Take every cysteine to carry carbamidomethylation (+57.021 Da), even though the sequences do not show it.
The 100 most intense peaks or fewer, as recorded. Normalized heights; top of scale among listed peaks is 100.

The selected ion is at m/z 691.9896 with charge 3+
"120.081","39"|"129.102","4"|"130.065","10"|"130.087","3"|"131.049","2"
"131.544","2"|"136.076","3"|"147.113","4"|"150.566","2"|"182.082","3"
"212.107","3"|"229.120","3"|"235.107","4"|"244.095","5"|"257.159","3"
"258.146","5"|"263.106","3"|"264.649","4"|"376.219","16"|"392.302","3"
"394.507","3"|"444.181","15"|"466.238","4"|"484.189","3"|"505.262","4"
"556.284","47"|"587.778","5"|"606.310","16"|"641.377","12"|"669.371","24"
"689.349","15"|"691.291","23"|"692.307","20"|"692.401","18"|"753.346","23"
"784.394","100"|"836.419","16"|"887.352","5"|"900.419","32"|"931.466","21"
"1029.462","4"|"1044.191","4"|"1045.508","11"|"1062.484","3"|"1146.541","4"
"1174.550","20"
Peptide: NRDGLIDFNEFM(ox)TETQK
Confidence in the match: 0.99
Modified residues: oxidation on M12; Theoretical neutral mass: 2072.9473 Da; Precursor mass error: -0.2 ppm; Explained intensity: 76%; Backbone bonds with an ion: 11 of 16; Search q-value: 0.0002; Measured neutral mass: 2072.947 Da; Order not shown by the fragments: N1-L5, T15-Q16
Peak identities:
imm. F: 120.08
y1-H2O: 129.10
y1-NH3: 130.09
y1: 147.11
internal ID: 229.12
internal NE: 244.10
y2-H2O: 257.16
y2-NH3: 258.15
y3: 376.22
b8++: 466.24
y4: 505.26
b5: 556.28
b10++: 587.78
y5: 606.31
a6: 641.38
b6: 669.37
y6-CH4SO: 689.35
y6: 753.35
b7: 784.39
y7-CH4SO: 836.42
y7: 900.42
b8: 931.47
y8: 1029.46
b9: 1045.51
b10: 1174.55

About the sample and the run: Species listed for the study: Spodoptera frugiperda and Trichoplusia ni. Conditions of this sample: strain: High Five; material: cells; extract: tryptic peptides, high pH reversed-phase prefractionated; method: MaxQuant Andromeda peak list, HCD FTMS. Digest: trypsin. Charge deconvolution was applied to those fragments whose charge was readable.